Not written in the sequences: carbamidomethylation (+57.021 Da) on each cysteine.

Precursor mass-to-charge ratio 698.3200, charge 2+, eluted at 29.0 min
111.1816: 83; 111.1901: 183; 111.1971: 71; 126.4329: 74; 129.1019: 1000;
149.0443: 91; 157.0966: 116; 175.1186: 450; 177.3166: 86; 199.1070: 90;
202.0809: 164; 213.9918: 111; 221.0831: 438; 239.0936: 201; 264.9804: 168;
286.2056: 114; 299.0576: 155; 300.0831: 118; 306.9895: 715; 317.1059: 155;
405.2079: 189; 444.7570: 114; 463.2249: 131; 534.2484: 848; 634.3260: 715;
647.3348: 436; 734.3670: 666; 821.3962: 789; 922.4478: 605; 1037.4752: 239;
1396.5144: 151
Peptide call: GVSNDTSSLETER picked at isotope +1
Reliability: 0.90
Monoisotopic mass: 1393.6321 Da
Share of listed intensity explained: 60%
Taxon: Homo sapiens
Precursor neutral mass: 1394.625 Da (M+1 peak)
Residues whose order the peaks leave open: G1-V2, S3-N4, T11-E12
Peak labels:
a2: 129.1019
b2: 157.0966
y1: 175.1186
int. SN: 202.0809
int. SND: 317.1059
y3: 405.2079
y4: 534.2484
y5: 647.3348
y6: 734.3670
y7: 821.3962
y8: 922.4478
y9: 1037.4752

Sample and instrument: Source organism: Homo sapiens. Fragment ions were generated by HCD.